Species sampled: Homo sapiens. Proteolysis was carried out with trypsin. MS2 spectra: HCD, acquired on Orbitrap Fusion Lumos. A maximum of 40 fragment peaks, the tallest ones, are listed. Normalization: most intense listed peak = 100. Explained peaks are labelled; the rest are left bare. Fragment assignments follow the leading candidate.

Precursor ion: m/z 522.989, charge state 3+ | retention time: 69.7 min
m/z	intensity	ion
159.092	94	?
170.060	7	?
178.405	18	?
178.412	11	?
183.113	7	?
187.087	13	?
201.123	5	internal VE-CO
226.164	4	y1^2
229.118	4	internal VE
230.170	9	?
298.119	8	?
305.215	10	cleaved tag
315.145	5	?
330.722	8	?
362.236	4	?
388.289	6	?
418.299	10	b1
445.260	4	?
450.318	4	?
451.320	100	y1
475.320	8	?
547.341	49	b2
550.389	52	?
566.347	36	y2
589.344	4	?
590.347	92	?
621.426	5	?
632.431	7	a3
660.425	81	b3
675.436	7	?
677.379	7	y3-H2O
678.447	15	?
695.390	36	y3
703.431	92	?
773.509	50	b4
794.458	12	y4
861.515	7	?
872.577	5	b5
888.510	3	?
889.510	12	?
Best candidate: [TMTpro]-LEILVEDK[TMTpro] (99%)
Calculated mass: 1565.9526 Da; Matched intensity: 46%; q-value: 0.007; Protein: Mediator of RNA polymerase II transcription subunit 14 (MED14, O60244); Location: 250-257; Protein's organism: Homo sapiens; Measured neutral mass: 1565.945 Da